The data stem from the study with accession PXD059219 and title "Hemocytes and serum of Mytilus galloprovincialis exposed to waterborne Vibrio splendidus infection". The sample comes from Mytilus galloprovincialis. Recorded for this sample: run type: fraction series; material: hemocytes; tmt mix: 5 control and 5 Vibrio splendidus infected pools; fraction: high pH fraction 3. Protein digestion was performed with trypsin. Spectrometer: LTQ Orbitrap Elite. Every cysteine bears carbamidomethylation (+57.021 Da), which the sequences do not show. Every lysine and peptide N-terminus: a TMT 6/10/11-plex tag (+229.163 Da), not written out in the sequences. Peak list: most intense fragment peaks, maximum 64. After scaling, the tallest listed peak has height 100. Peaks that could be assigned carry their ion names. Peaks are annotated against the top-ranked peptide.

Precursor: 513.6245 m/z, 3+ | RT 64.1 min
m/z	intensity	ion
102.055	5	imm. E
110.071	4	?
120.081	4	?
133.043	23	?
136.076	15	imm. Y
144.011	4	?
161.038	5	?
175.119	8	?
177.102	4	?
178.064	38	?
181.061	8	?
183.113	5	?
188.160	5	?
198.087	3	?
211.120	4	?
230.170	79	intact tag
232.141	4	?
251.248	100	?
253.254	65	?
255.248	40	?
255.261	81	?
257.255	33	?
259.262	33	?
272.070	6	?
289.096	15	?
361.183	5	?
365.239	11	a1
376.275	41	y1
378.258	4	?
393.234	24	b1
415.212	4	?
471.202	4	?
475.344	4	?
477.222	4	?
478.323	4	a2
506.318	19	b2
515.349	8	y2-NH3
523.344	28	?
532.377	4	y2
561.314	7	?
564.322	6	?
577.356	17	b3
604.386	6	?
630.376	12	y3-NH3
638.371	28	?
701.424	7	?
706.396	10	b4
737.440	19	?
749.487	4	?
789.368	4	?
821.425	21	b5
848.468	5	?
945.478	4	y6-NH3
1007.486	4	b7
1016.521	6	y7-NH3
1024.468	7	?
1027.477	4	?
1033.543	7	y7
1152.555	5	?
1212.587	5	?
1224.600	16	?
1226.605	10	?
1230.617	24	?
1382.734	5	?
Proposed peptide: YIAEDADRK
Certainty: near certain, 99%
PTMs: only the fixed ones | Molecular formula: C62[13C]8H113N15[15N]2O21 | Calculated monoisotopic mass: 1537.8506 Da | Mass error: +0.7 ppm | Protein: Tropomyosin (MGAL_10B038529, A0A8B6F4Z9) | Protein positions: 153-161 | Species: Mytilus galloprovincialis | Precursor neutral mass: 1537.852 Da